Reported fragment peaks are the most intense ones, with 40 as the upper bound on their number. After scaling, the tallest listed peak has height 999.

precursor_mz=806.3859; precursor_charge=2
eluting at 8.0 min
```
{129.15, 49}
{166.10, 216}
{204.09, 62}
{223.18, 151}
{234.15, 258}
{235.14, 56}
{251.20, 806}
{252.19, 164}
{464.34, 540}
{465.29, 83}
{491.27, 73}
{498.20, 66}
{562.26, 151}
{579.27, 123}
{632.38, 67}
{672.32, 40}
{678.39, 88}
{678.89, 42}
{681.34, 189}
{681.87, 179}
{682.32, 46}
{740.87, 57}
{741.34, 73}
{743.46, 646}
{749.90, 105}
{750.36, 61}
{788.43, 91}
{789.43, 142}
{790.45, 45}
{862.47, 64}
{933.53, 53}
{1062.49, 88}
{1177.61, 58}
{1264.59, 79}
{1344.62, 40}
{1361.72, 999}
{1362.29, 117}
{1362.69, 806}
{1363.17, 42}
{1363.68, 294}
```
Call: LHPSDEATEEQISR
ID confidence: 0.99
Competing matches: -
Molecular formula: C66H106N20O27
Matched intensity: 51%
Bond coverage: 8 of 13
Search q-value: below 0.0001
From protein: DUF5679 domain-containing protein (Nmar_1591, A9A609)
Organism: Nitrosopumilus maritimus
Marked peaks:
1361.72  y12
251.20  b2
743.46  y6-H2O
234.15  b2-NH3
681.34  y12(2+)
223.18  a2
749.90  y13(2+)
1062.49  y9
1264.59  y11
632.38  y5
862.47  y7
750.36  b7
1177.61  y10
740.87  y13-H2O(2+)
933.53  y8
672.32  y12-H2O(2+)
1344.62  y12-NH3

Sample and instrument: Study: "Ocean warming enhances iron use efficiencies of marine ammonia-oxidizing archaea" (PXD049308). Sampled organism(s): Nitrosopumilus maritimus SCM1. Recorded for this sample: strain: SCM1; material: whole cells; medium: trace metal clean medium with 1 mM ammonia. The protease here was trypsin. Spectrometer: Orbitrap Fusion. MS2 resolution: low (0.5 m/z tolerance).